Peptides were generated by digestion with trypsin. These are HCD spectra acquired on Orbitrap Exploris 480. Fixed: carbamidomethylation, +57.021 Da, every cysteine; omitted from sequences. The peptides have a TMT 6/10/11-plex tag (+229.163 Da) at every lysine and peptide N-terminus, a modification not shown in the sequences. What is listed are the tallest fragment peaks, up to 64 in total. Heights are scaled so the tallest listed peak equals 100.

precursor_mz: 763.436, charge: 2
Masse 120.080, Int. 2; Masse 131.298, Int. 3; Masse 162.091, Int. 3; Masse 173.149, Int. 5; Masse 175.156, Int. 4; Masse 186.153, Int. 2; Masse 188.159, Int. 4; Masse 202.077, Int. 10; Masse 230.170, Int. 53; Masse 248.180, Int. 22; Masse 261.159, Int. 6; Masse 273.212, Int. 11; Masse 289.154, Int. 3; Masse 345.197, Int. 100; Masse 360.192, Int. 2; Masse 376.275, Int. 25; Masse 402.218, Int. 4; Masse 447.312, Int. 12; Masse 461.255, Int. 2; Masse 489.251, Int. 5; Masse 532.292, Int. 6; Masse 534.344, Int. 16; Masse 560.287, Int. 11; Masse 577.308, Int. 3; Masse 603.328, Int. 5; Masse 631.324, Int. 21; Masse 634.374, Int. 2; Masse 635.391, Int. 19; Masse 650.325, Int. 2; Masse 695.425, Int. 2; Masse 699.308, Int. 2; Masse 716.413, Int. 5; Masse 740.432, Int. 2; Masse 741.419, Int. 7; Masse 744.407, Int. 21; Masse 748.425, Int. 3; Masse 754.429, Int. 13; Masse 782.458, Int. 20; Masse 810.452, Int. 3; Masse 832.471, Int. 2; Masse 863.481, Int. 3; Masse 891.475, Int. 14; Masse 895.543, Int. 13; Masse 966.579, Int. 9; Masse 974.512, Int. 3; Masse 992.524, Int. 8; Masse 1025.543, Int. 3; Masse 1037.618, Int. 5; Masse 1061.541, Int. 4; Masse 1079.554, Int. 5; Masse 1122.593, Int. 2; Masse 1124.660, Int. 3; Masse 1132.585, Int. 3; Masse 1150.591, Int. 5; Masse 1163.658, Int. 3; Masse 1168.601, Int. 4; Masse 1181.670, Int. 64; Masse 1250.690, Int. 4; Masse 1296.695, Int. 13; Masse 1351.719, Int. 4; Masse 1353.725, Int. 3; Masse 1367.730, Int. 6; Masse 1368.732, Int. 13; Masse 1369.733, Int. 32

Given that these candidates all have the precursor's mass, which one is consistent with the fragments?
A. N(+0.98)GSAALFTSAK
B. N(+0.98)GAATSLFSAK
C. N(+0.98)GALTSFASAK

A: N(+0.98)GSAALFTSAK. Count of matched b and y ions: 19 for A, 10 for B and 10 for C.

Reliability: 99%
Fragment ions:
120.080 → Imm-F
230.170 → tag ion
261.159 → int(LF)
345.197 → b1
376.275 → y1
402.218 → b2
447.312 → y2
461.255 → a3
489.251 → b3
532.292 → a4
534.344 → y3
560.287 → b4
603.328 → a5
631.324 → b5
635.391 → y4
716.413 → a6
744.407 → b6
754.429 → precursor-H2O++
782.458 → y5
863.481 → a7
891.475 → b7
895.543 → y6
966.579 → y7
974.512 → b8-H2O
992.524 → b8
1037.618 → y8
1061.541 → b9-H2O
1079.554 → b9
1122.593 → a10
1132.585 → b10-H2O
1150.591 → b10
1163.658 → y10-H2O
1181.670 → y10